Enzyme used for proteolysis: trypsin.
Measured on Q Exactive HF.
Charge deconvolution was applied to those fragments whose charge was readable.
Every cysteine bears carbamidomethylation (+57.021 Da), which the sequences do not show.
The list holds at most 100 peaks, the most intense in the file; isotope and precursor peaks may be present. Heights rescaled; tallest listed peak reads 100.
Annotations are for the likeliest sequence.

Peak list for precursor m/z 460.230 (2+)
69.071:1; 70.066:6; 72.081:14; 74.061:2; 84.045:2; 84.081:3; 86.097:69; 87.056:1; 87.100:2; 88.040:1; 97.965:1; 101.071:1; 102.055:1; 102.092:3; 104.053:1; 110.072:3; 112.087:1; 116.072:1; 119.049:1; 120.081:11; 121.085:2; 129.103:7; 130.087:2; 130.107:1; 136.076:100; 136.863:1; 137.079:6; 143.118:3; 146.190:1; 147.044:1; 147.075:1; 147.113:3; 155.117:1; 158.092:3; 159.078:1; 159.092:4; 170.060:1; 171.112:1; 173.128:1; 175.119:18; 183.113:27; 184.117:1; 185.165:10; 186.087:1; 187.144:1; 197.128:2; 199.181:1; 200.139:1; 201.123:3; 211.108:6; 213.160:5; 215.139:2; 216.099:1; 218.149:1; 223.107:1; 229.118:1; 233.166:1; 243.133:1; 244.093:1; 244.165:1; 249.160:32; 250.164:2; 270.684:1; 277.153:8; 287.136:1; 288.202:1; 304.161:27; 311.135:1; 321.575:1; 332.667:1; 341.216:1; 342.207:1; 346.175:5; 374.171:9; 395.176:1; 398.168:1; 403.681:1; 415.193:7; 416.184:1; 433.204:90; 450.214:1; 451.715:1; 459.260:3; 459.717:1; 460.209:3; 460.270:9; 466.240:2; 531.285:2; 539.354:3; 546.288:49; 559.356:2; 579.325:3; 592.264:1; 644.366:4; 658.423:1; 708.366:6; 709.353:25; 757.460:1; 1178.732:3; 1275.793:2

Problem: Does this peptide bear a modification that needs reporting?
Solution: Yes, it is modified: cyclisation to pyroglutamate on the N-terminus.

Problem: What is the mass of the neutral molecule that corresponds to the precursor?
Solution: 918.445 Da [(m/z − 1.00728) × 2].

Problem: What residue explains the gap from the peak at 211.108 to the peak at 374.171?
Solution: Peak-to-peak difference 163.063; matches tyrosine (Y), residue mass 163.063.

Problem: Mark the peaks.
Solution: 72.08 (Imm-V), 84.05 (a1), 86.10 (Imm-L/I), 87.10 (Imm-L/I M+1), 101.07 (Imm-Q), 102.06 (Imm-E), 112.09 (Imm-R-NH3), 136.08 (Imm-Y), 137.08 (Imm-Y M+1), 158.09 (y1-NH3), 175.12 (y1), 183.11 (a2), 184.12 (a2 M+1), 211.11 (b2), 215.14 (internal-IE-CO), 243.13 (internal-IE), 249.16 (internal-YI-CO), 250.16 (internal-YI-CO M+1), 277.15 (internal-YI), 287.14 (y2-NH3), 304.16 (y2), 346.18 (a3), 374.17 (b3), 415.19 (y3-H2O), 433.20 (y3), 451.72 (precursor-NH3++), 546.29 (y4), 709.35 (y5)

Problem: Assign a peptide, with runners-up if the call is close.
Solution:
- (-17.03)-QVYIEER: 99%

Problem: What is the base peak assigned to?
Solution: The peak at m/z 136.076 is the ion Imm-Y, which here means the immonium ion of tyrosine.